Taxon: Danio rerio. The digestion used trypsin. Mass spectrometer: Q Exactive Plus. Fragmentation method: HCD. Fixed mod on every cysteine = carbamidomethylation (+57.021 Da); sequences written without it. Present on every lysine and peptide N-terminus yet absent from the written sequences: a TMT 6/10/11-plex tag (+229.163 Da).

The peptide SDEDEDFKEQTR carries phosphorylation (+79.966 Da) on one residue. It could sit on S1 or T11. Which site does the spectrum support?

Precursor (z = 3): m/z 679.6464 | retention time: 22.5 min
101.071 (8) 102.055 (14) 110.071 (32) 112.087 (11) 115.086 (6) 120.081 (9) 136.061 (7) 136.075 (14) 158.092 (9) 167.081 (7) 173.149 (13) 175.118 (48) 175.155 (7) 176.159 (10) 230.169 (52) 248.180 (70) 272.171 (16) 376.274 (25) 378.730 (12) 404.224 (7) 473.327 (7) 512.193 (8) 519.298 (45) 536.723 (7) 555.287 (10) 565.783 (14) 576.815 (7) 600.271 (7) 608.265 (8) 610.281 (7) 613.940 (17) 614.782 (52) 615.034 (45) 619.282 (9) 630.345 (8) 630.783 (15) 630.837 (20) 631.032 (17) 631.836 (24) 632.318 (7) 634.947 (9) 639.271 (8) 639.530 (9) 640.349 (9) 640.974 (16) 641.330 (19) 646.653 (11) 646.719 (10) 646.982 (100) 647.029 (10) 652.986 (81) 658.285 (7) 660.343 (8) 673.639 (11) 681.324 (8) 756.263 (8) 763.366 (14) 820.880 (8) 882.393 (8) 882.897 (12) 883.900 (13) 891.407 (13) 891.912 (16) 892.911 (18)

The modification must be on S1, not on T11, to fit y6++ at 519.298, y8++ at 641.330 and y10++ at 763.366. The site is S1, that is, S[+79.9663]DEDEDFKEQTR.

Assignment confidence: very high
Peak assignments: y1 +R at 175.118 | y3 +QT at 404.224 | y6++ +FKE at 519.298 | y7++ +D at 576.815 | y8++ +E at 641.330 | y10++ +ED at 763.366 | y11++ +D at 820.880 | b2 +S[+79.9663]D at 512.193 | b4 +ED at 756.263 | y1-NH3 at 158.092 | b4-H3PO4 at 658.285 | parent-H3PO4+++ at 646.982 | parent-H2O+++ at 673.639 | Imm-Q at 101.071 | Imm-E at 102.055 | Imm-R-NH3 at 112.087 | Imm-F at 120.081 | whole tag at 230.169